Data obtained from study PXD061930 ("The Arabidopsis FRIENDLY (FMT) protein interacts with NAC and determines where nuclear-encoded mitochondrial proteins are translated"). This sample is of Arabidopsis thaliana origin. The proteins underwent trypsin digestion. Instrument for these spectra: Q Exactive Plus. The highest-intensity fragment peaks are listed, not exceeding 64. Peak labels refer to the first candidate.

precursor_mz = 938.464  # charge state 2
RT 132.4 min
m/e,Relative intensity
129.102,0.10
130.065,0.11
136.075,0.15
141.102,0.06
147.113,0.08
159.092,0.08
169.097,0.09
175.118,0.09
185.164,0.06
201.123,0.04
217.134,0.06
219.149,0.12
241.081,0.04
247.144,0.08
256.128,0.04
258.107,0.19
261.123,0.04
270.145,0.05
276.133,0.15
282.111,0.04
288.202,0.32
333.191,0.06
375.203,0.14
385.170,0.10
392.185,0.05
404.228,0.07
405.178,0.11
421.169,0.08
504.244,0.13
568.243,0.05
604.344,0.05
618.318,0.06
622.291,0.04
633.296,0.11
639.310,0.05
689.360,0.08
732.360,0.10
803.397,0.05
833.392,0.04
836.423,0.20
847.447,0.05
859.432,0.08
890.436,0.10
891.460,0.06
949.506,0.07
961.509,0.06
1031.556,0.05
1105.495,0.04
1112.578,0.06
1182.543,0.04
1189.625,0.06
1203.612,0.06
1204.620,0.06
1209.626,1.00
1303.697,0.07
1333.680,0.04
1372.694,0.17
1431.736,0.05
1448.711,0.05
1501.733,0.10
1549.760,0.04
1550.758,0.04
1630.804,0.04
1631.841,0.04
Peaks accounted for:
mz,ion
175.118,y1
288.202,y2
618.318,y6
689.360,y7
836.423,y8
949.506,y9
1112.578,y10
1209.626,y11
1372.694,y12
1501.733,y13
247.144,b2
375.203,b3
504.244,b4
219.149,a2
258.107,internal QE
261.123,internal YP
276.133,internal FQ
405.178,internal FQE
421.169,internal QEY
568.243,internal FQEY
136.075,imm(Y)
Peptide call: VFQEYPYIFASAGDLR
Assignment confidence: very high
Modifications: none
Share of listed intensity explained: 57%
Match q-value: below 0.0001
Neutral mass: 1874.913 Da
Order not fixed by the main ion series: V1-F2, S11-D14